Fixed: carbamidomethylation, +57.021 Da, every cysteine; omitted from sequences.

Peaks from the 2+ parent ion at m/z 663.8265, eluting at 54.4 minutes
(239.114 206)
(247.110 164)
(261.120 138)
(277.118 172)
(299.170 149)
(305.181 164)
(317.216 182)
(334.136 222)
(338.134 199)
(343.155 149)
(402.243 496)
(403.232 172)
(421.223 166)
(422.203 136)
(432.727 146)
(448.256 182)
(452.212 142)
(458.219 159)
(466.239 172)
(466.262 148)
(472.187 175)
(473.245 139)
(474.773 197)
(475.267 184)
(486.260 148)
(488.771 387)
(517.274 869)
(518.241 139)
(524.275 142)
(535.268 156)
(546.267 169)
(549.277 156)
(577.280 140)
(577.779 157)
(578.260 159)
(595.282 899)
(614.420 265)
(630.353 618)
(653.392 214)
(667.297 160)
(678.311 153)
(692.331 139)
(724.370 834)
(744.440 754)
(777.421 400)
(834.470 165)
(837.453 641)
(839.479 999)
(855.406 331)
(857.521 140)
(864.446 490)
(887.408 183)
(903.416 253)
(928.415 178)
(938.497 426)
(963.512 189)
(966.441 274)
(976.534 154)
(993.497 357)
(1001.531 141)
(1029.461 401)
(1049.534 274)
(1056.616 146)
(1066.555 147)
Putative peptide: EMQTLEFMGLK
Reliability: confident, 99%
Formula: C58H95N13O18S2
Calculated mass: 1325.6359 Da
Precursor error: +1.9 ppm
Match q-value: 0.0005
Stretches of unproven order: E1-M2, E6-F7, G9-K11
Identified fragments:
317.216  y3
448.256  y4
472.187  b4-H2O
724.370  y6
837.453  y7
938.497  y8
1049.534  y9-NH3
1066.555  y9

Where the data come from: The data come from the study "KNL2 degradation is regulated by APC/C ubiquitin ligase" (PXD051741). Sample organism: Arabidopsis thaliana. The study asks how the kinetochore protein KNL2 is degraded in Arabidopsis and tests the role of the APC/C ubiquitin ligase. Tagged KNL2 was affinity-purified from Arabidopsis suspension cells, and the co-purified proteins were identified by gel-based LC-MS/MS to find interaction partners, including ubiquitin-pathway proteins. Protein digestion was performed with trypsin. For these measurements the instrument was maXis.